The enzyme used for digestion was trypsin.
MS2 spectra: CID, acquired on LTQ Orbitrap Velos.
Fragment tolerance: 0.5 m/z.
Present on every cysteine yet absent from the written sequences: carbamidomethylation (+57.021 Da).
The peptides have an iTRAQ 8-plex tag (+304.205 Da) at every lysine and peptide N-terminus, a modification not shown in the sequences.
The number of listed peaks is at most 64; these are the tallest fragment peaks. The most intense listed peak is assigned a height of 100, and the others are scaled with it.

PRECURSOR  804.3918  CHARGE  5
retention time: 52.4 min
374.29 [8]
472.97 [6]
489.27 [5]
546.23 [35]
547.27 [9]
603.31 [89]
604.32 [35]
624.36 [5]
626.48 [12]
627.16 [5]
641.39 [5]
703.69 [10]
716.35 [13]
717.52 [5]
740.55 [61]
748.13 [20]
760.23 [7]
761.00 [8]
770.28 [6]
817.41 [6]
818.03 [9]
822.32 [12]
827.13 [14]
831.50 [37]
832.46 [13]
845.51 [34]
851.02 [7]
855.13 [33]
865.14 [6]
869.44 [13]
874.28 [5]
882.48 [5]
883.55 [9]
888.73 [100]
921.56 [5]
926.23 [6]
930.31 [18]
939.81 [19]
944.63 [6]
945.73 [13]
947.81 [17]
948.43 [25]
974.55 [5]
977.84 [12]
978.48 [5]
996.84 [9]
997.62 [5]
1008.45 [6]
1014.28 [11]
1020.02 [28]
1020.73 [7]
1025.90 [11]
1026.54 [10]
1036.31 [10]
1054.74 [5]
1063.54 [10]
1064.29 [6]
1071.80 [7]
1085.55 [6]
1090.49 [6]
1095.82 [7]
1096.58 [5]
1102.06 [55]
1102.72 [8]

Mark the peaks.
374.29 [y_4], 489.27 [y_5], 546.23 [y_6], 603.31 [y_7], 716.35 [y_8], 831.50 [y_9], 1036.31 [y_22++], 703.69 [b_10++], 974.55 [b_15++], 845.51 [b_21+++], 547.27 [y_6 iso1], 717.52 [y_8 iso1], 832.46 [y_9 iso1]

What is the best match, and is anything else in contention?
ADLM(ox)DRLQAALDNEAGGRPAM(ox)EPGNGSLDLGGDAAGR (0.98)